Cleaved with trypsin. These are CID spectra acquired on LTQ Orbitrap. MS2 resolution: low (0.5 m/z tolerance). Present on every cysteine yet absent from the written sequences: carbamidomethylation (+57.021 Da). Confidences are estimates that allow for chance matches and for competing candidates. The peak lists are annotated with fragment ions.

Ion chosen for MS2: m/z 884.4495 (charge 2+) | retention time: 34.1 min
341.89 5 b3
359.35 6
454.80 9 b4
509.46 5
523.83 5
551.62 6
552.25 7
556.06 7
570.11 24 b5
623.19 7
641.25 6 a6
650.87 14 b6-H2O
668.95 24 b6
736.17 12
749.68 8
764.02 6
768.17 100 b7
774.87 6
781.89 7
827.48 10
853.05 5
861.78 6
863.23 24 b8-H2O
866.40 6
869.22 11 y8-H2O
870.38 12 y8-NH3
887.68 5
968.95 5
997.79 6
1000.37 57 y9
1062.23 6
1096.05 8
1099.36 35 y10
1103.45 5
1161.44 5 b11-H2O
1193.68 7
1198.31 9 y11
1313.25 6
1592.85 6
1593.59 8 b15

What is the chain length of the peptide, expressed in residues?
16 amino acid residues.

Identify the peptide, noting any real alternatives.
PDEIDVVIPSNDDAIR
Probability: 0.99
Not ruled out: none

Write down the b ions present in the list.
b3, b4, b5, b6, b7 and b15.

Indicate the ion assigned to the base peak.
At m/z 768.17: b7, corresponding to the first 7 residues (PDEIDVV), charge 1+.

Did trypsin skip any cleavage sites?
Missed cleavages: none.